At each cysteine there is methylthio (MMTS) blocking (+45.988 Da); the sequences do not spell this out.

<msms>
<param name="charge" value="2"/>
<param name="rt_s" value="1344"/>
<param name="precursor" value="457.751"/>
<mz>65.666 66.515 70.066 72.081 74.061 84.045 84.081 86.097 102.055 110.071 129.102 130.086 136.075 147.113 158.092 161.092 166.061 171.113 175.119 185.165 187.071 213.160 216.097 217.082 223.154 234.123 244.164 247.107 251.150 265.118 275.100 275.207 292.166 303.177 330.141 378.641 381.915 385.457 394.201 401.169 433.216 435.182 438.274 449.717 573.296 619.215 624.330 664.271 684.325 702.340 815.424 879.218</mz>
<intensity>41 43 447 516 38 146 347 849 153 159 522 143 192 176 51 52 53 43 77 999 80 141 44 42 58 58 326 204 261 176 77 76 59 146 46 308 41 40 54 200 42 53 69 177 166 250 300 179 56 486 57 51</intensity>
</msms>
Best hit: VIENSQPK - 99%
Modifications: none; Calculated mass: 913.4869 Da; Share of listed intensity explained: 60%; Bond coverage: 5 of 7; From protein: DNA mismatch repair protein HSM3 (HSM3, P38348); Residues: 119-126; Protein's organism: Saccharomyces cerevisiae; Precursor neutral mass: 913.487 Da; Order not fixed by the main ion series: N4-Q6
Explained peaks: imm P at 70.066; imm V at 72.081; imm E-18 at 84.045; imm K-17 at 84.081; imm L/I at 86.097; imm E at 102.055; y1-18 at 129.102; y1-17 at 130.086; y1 at 147.113; a2 at 185.165; b2 at 213.160; int(SQ) at 216.097; y2 at 244.164; int(NSQ) at 330.141; y5 at 573.296; y6-18 at 684.325; y6 at 702.340; y7 at 815.424

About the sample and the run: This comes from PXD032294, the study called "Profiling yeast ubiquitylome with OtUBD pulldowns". The sample material stems from Saccharomyces cerevisiae. Sample conditions: material: whole cell lysate, affinity pulldown eluate; medium: YPD; time: mid-exponential phase. Digestion protease: trypsin. Source instrument: Q Exactive.